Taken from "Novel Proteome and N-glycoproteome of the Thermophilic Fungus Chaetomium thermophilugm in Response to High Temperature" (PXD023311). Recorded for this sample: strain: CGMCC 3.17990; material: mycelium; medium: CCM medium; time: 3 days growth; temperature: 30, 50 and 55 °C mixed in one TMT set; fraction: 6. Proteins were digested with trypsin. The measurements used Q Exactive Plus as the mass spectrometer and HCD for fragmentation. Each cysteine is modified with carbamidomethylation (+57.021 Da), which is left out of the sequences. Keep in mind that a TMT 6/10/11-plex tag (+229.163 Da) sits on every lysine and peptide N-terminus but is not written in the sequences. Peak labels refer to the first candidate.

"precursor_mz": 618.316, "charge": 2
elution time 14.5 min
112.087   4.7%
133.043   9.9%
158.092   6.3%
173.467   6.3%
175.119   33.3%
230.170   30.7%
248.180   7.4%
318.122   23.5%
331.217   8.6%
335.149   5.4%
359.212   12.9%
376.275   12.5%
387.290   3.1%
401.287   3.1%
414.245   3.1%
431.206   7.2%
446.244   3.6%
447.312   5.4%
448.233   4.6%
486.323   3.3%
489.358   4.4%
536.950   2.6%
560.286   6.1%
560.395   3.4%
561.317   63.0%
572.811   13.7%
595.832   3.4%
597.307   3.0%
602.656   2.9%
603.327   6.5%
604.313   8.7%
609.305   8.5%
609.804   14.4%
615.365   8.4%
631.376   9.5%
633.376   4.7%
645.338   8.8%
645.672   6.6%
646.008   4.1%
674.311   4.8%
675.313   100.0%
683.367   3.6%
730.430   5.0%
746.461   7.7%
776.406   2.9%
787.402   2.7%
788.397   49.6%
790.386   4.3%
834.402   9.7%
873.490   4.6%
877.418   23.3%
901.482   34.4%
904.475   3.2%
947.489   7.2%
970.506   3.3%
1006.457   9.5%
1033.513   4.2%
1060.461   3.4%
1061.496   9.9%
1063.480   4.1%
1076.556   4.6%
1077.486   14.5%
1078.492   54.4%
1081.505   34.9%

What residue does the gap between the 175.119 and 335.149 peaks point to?
Spacing 160.030 -> cysteine (C) with carbamidomethylation, residue mass 160.031.

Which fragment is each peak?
{"175.119": "y1", "335.149": "y2", "448.233": "y3", "561.317": "y4", "790.386": "y6", "877.418": "y7", "359.212": "b1", "446.244": "b2", "560.286": "b3", "675.313": "b4", "788.397": "b5", "901.482": "b6", "158.092": "y1-NH3", "318.122": "y2-NH3", "431.206": "y3-NH3", "331.217": "a1", "873.490": "a6", "609.305": "prec-H2O++", "609.804": "prec-NH3++", "112.087": "immonium R-NH3", "133.043": "immonium C(cam)", "230.170": "cleaved tag"}

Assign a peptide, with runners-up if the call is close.
ESNDLLCR (0.99)

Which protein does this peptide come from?
tRNA ligase (CTHT_0034810, G0S6G2, Chaetomium thermophilum), residues 806 to 813.

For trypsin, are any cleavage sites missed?
Missed cleavages: none.

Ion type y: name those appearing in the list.
y1, y2, y3, y4, y6 and y7.

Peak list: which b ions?
b1, b2, b3, b4, b5 and b6.